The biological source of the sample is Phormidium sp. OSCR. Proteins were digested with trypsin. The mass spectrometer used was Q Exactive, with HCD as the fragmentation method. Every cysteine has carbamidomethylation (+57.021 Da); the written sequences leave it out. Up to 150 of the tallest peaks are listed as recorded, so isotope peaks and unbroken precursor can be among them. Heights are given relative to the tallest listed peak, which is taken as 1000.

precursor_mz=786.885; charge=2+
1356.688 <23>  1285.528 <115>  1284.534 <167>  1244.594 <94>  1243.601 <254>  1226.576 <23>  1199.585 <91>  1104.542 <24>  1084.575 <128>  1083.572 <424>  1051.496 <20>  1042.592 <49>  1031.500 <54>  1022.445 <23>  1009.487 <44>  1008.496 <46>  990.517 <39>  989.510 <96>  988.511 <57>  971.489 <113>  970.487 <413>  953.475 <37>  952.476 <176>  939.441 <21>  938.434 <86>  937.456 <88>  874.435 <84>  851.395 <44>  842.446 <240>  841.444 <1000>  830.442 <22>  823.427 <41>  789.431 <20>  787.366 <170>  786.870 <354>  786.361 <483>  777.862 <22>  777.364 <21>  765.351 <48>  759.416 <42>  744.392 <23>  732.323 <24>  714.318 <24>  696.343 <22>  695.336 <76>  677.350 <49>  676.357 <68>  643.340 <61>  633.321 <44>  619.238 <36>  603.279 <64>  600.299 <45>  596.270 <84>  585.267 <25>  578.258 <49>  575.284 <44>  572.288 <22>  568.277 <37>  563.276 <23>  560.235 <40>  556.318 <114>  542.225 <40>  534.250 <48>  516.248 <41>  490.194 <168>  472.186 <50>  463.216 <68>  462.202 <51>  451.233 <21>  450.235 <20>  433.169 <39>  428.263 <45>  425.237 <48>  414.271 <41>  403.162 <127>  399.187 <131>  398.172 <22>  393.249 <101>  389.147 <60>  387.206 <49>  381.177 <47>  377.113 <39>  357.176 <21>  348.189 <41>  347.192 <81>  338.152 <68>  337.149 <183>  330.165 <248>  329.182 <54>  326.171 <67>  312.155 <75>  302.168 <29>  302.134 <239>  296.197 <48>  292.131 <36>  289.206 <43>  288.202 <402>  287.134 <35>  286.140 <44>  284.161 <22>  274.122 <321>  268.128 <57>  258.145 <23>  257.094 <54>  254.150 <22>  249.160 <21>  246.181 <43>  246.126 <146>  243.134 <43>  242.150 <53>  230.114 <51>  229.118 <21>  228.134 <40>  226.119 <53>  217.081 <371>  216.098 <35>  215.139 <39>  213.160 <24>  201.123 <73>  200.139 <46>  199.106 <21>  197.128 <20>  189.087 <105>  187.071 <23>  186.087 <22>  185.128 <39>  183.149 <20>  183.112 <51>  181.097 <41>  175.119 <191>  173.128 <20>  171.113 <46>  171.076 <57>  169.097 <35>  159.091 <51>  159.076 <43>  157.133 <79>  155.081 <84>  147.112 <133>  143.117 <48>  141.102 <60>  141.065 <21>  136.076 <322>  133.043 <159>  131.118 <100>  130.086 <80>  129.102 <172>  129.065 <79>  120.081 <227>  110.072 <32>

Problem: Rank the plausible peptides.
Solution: TDLCLEPTSYFVK (confident)

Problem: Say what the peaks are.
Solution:
120.081	imm(F)
129.102	y1-H2O
130.086	y1-NH3
133.043	imm(C(cam))
136.076	imm(Y)
147.112	y1
171.113	int PT-CO
181.097	int PT-H2O
189.087	a2
199.106	int PT
201.123	int DL-CO
215.139	int LE-CO
217.081	b2
229.118	int DL
243.134	int LE
246.126	int LC-CO
246.181	y2
268.128	int PTS-H2O
274.122	int LC
286.140	int PTS
302.168	a3
312.155	b3-H2O
330.165	b3
387.206	int LCL
389.147	int DLC
393.249	y3
398.172	int SYF
403.162	int CLE
462.202	a4
472.186	b4-H2O
490.194	b4
516.248	int LCLE
556.318	y4
575.284	a5
585.267	b5-H2O
596.270	int PTSYF
603.279	b5
643.340	y5
695.336	int PTSYFV
696.343	int PTSYFV M+1
714.318	b6-H2O
732.323	b6
744.392	y6
823.427	y7-H2O
841.444	y7
842.446	y7 M+1
952.476	y8-H2O
953.475	y8-H2O M+1
970.487	y8
971.489	y8 M+1
1083.572	y9
1084.575	y9 M+1
1226.576	y10-NH3
1243.601	y10
1244.594	y10 M+1
1356.688	y11

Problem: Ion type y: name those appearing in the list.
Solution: y1, y2, y3, y4, y5, y6, y7, y8, y9, y10 and y11.

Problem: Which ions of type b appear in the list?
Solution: b2, b3, b4, b5 and b6.

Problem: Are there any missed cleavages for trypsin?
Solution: None were missed.

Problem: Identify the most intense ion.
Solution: The peak at m/z 841.444 is the ion y7, which here means the last 7 residues (PTSYFVK), charge 1+.